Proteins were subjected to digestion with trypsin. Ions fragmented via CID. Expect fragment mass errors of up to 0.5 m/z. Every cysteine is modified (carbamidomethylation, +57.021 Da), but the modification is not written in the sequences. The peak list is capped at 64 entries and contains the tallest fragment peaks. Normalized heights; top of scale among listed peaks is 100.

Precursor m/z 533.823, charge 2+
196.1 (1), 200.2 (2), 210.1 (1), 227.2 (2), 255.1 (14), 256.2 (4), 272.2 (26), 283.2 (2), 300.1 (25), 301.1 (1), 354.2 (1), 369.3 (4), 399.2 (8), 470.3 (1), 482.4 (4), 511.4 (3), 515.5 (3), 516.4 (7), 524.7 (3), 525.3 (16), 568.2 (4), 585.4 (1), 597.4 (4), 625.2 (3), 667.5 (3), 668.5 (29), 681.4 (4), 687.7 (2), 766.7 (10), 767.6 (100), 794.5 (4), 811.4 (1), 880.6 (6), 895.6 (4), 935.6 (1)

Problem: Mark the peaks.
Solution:
* 256.2 = y(2)+
* 369.3 = y(3)+
* 482.4 = y(4)+
* 597.4 = y(5)+
* 668.5 = y(6)+
* 767.6 = y(7)+
* 880.6 = y(8)+
* 300.1 = b(2)+
* 399.2 = b(3)+
* 470.3 = b(4)+
* 585.4 = b(5)+
* 811.4 = b(7)+
* 283.2 = b(2)-NH3+
* 568.2 = b(5)-NH3+
* 681.4 = b(6)-NH3+
* 794.5 = b(7)-NH3+
* 272.2 = a(2)+

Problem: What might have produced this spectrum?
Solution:
1. WLVADLLTK[+8.0142] [99%]

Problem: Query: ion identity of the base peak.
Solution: m/z 767.6 represents y(7)+, namely the last 7 residues (VADLLTK), charge 1+.